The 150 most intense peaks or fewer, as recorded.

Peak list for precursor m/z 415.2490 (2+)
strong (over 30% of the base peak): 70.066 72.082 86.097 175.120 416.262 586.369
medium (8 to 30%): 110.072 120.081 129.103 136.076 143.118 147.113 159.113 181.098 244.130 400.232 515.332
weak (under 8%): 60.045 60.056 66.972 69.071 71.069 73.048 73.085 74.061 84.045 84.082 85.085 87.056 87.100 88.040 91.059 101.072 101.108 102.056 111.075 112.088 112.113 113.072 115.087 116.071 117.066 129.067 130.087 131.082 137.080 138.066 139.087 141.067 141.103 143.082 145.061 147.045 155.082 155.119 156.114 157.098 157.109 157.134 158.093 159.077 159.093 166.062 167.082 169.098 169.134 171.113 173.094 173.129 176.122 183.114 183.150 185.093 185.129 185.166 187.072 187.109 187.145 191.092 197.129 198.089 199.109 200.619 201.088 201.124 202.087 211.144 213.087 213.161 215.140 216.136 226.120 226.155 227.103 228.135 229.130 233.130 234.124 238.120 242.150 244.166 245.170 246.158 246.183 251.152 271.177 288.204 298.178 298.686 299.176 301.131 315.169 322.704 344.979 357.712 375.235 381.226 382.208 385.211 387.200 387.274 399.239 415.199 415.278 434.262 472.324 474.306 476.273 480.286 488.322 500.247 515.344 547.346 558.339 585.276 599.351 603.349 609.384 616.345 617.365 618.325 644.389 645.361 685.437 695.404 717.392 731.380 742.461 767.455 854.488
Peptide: SGVAVQLR
Certainty: confident
Alternative assignments: n/a
Modifications: none; Calculated mass: 828.4818 Da; Precursor error: +2.0 ppm; Explained intensity: 36%; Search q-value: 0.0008; Source protein: Succinyl-diaminopimelate desuccinylase (dapE3, A0ABY3YYV3); Measured neutral mass: 828.483 Da
Peak identities:
60.045  a1
72.082  imm V
73.085  imm V isotope
84.045  imm Q-NH3
86.097  imm L/I
87.100  imm L/I isotope
101.072  imm Q
112.088  imm R-NH3
117.066  a2
145.061  b2
157.109  y1-H2O
158.093  y1-NH3
175.120  y1
176.122  y1 isotope
216.136  a3
226.120  b3-H2O
228.135  int(GVA)
244.130  b3
271.177  y2-NH3
288.204  y2
315.169  b4
399.239  y3-NH3
515.332  y4
586.369  y5
685.437  y6
742.461  y7

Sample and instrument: Sample species: Streptomyces rimosus subsp. rimosus. Sample conditions: material: cells. Digestion of the proteins employed trypsin. Recorded on Q Exactive HF. Where isotope peaks gave a fragment's charge, it was converted to its singly charged m/z.